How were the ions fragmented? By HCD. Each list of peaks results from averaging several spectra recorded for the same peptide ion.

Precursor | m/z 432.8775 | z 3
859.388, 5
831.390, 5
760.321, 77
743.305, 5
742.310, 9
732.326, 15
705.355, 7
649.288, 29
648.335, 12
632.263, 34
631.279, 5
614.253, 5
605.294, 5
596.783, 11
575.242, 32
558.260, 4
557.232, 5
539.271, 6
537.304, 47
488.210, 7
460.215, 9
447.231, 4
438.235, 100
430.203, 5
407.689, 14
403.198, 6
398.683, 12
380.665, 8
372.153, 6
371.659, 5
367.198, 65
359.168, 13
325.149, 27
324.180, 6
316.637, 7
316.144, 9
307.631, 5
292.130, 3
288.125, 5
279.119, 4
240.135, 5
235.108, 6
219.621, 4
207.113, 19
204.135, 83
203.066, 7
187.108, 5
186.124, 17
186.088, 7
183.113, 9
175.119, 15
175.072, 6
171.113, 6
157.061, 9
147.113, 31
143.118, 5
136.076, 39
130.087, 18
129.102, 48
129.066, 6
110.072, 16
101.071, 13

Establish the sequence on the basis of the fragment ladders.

At charge 3+, a precursor m/z of 432.8775 gives a neutral mass of 1295.611 Da.

y ions read from the C-terminal end; the starting point is water plus a proton (19.018):
y1 147.113: +128.095 = K
y2 204.135: +57.022 = G
y3 367.198: +163.063 = Y
y4 438.235: +71.037 = A
y5 537.304: +99.069 = V
End of the y ladder to MH+: 759.31 = a gap, not read here

The b series is read from the N-terminus and starts from a proton (1.007):
b2 203.066: +202.059 = a gap that may be A + M, or C + V, or D + S (this step gives no order)
b3 359.168: +156.102 = R
b4 460.215: +101.047 = T
b5 575.242: +115.027 = D
b6 632.263: +57.021 = G
b7 760.321: +128.058 = Q
b8 859.388: +99.067 = V

These steps get as far as (202.059 Da)RTDGQVAYGK, leaving the gaps open.

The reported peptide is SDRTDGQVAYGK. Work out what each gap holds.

- SD: calculated 202.059, observed 202.059
The whole peptide comes to 1295.611 Da, against 1295.611 measured.

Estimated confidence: 99%
Assigned peaks: 438.24 y4, 204.14 y2, 760.32 b7, 367.20 y3, 129.10 y1-H2O, 537.30 y5, 136.08 Imm-Y, 632.26 b6, 575.24 b5, 147.11 y1, 207.11 internal AY-CO, 130.09 y1-NH3, 186.12 y2-H2O, 732.33 a7, 359.17 b3, 101.07 Imm-Q, 648.34 y6-NH3, 596.78 y11-NH3²⁺, 742.31 b7-H2O, 460.22 b4, 380.67 b7²⁺, 488.21 internal DRTD, 705.36 y7-NH3, 186.09 internal GQ, 203.07 b2, 316.64 b6²⁺, 175.07 a2, 235.11 internal AY, 171.11 internal VA, 539.27 y10-NH3²⁺, 372.15 b7-NH3²⁺, 187.11 y2-NH3, 371.66 b7-H2O²⁺, 605.29 y11²⁺, 307.63 b6-H2O²⁺, 143.12 internal VA-CO, 859.39 b8, 743.31 b7-H2O 13C, 614.25 b6-H2O, 831.39 a8, 557.23 b5-H2O, 288.13 b5²⁺, 430.20 b8²⁺, 219.62 y4²⁺, 279.12 b5-H2O²⁺, 292.13 internal AYG